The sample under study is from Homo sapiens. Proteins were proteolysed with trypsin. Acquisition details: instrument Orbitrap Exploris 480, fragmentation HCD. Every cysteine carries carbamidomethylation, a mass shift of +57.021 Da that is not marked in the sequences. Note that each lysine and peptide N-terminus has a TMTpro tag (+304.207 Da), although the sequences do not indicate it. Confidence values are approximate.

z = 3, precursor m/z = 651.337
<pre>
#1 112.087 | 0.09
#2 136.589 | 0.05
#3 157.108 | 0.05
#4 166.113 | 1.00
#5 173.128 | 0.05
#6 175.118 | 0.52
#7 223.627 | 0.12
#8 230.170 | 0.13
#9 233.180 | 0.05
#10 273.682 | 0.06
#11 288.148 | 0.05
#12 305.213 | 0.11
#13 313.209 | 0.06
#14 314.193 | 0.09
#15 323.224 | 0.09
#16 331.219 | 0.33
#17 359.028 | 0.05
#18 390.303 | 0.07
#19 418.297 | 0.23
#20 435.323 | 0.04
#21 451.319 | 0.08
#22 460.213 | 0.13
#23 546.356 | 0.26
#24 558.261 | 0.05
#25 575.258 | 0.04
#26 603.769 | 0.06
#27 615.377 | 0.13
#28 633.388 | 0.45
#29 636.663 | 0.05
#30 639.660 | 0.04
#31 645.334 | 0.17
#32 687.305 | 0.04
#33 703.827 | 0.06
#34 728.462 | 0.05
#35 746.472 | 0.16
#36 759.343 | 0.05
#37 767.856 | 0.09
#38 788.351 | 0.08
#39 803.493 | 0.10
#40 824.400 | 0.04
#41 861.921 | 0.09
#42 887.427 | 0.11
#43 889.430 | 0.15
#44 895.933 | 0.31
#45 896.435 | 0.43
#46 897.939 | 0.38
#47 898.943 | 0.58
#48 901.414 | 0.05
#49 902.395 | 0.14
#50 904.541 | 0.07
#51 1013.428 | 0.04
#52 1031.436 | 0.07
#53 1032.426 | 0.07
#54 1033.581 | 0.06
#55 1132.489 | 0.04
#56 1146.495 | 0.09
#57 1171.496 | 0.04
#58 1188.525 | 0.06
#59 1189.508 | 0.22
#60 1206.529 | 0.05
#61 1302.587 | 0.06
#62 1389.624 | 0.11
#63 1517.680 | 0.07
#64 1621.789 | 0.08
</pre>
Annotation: immonium R-NH3 (112.09); y1-H2O+ (157.11); y2++ (166.11); y1+ (175.12); y3++ (223.63); y4++ (288.15); intact tag (305.21); y2-H2O+ (313.21); y2-NH3+ (314.19); y2+ (331.22); a1+ (390.30); b1+ (418.30); y7++ (460.21); b2+ (546.36); y4-NH3+ (558.26); y9++ (575.26); y10++ (603.77); b3-H2O+ (615.38); b3+ (633.39); parent-H2O+++ (645.33); y5-NH3+ (687.31); y12++ (703.83); b4-H2O+ (728.46); b4+ (746.47); y13-NH3++ (759.34); y13++ (767.86); y6-NH3+ (788.35); b5+ (803.49); y7-H2O+ (901.41); y7-NH3+ (902.40); b6+ (904.54); y8-NH3+ (1031.44); b7+ (1033.58); y9-NH3+ (1132.49); y10-H2O+ (1188.53); y10-NH3+ (1189.51); y10+ (1206.53); y11-NH3+ (1302.59); y12-NH3+ (1389.62); y13-NH3+ (1517.68); b12+ (1621.79)
Suggested sequence: LQSIGTENTEEN[+0.9840]RR (confident)
Molecular formula: C73[13C]7H135N23[15N]2O31
Explained intensity: 65%
Backbone bonds with an ion: 11 of 13
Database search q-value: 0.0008
Protein match: Fructose-bisphosphate aldolase A (ALDOA, P04075)
Position in protein: 44-57
Species: Homo sapiens
Measured neutral mass: 1950.989 Da